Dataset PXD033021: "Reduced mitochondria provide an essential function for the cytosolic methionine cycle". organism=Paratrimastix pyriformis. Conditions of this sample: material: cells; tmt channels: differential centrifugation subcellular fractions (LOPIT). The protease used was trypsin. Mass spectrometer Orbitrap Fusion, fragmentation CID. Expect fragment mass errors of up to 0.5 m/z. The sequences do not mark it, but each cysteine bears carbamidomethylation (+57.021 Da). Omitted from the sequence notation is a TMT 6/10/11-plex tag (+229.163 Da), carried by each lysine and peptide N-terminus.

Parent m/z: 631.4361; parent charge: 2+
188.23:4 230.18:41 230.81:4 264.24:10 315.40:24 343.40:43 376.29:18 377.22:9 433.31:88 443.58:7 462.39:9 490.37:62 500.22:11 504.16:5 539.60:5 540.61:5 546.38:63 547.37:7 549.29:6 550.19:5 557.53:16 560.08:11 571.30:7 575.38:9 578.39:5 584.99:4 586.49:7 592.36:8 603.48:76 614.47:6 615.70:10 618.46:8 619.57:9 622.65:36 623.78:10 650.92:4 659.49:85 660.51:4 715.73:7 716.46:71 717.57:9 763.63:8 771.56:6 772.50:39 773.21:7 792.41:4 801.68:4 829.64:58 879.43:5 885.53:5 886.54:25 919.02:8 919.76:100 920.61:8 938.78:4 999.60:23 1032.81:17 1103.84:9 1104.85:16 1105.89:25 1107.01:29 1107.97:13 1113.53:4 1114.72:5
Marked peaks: {"315.40": "a1", "343.40": "b1", "376.29": "y1", "433.31": "y2", "462.39": "a2", "490.37": "b2", "546.38": "y3", "547.37": "y3 M+1", "575.38": "a3", "603.48": "b3", "622.65": "precursor-H2O(2+)", "659.49": "y4", "660.51": "y4 M+1", "716.46": "b4", "717.57": "b4 M+1", "772.50": "y5", "801.68": "a5", "829.64": "b5", "886.54": "b6", "919.76": "y6", "920.61": "y6 M+1"}
Sequences that fit:
1. IFILLGK (0.99)
Formula: C57[13C]8H110N10[15N]2O12 | Precursor error: +0.1 ppm | Share of listed intensity explained: 67% | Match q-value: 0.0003 | Protein match: Trehalase (PAPYR_6111, A0ABQ8UFV5) | Location: 667-673 | Order not fixed by the main ion series: none